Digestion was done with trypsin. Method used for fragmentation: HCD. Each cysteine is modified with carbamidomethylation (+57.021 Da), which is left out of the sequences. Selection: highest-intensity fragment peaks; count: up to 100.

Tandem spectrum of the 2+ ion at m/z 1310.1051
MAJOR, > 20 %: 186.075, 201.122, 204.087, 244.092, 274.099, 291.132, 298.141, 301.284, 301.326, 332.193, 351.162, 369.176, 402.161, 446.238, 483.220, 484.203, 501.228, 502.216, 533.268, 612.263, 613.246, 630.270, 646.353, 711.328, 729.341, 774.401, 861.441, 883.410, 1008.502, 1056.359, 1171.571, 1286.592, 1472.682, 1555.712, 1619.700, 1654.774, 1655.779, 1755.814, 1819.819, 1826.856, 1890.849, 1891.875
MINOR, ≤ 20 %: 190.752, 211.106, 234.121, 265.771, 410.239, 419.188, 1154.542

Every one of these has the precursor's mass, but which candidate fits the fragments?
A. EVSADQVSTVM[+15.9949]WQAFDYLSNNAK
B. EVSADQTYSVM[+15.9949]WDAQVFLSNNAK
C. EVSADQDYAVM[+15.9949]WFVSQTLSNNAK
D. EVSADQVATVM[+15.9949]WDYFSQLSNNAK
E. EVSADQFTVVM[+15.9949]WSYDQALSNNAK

Choice D (EVSADQVATVM[+15.9949]WDYFSQLSNNAK). Count the b and y ions that match: 8 for A, 6 for B, 6 for C, 16 for D and 6 for E.

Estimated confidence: 98%
Interpreted peaks: 201.122 -> a2; 211.106 -> b2-H2O; 244.092 -> internal-DQ; 298.141 -> b3-H2O; 332.193 -> y3; 369.176 -> b4-H2O; 402.161 -> internal-SADQ; 446.238 -> y4; 484.203 -> b5-H2O; 502.216 -> b5; 533.268 -> y5; 612.263 -> b6-H2O; 613.246 -> b6-NH3; 630.270 -> b6; 646.353 -> y6; 711.328 -> b7-H2O; 729.341 -> b7; 774.401 -> y7; 861.441 -> y8; 883.410 -> b9-H2O; 1008.502 -> y9; 1154.542 -> y10-NH3; 1171.571 -> y10; 1286.592 -> y11; 1472.682 -> y12; 1555.712 -> y13-CH4SO; 1619.700 -> y13; 1654.774 -> y14-CH4SO; 1655.779 -> y14-CH4SO 13C; 1819.819 -> y15; 1826.856 -> y16-CH4SO; 1890.849 -> y16